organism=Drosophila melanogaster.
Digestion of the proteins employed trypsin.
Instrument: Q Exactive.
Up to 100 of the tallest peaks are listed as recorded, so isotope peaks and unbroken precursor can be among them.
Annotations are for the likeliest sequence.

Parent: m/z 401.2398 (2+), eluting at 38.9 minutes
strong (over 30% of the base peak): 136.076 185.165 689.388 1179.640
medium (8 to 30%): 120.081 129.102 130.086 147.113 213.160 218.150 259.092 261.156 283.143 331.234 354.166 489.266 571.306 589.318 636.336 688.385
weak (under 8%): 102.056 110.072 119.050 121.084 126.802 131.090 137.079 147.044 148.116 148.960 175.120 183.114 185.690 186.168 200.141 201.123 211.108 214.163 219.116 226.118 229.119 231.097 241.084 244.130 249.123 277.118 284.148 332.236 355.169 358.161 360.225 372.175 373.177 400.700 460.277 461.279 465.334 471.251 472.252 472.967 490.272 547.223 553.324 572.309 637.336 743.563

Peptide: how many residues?
Number of residues: 7.

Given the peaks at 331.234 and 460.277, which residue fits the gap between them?
The gap is 129.043, which matches glutamate (E), residue mass 129.043.

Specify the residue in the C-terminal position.
K, lysine.

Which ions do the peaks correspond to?
y1	147.113
y2	218.150
y3	331.234
y4	460.277
y5	589.318
y6	688.385
b2	213.160
y1-H2O	129.102
y1-NH3	130.086
y2-H2O	200.141
y2-NH3	201.123
y5-H2O	571.306
a2	185.165
internal EEL-H2O	354.166
internal VEE	358.161
internal EEL	372.175
imm E	102.056
y1-NH3 13C	131.090
y1 13C	148.116
a2 13C	186.168
b2 13C	214.163
y3 13C	332.236
internal EEL-H2O 13C	355.169
internal EEL 13C	373.177
y4 13C	461.279
y5-H2O 13C	572.309

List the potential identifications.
{"LVEELAK": "99%"}

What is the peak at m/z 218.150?
m/z 218.150 represents y2, namely the last 2 residues (AK), charge 1+.

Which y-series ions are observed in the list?
y1, y2, y3, y4, y5 and y6.

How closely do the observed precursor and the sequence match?
Calculation gives m/z 401.2395, hence an error of +0.8 ppm.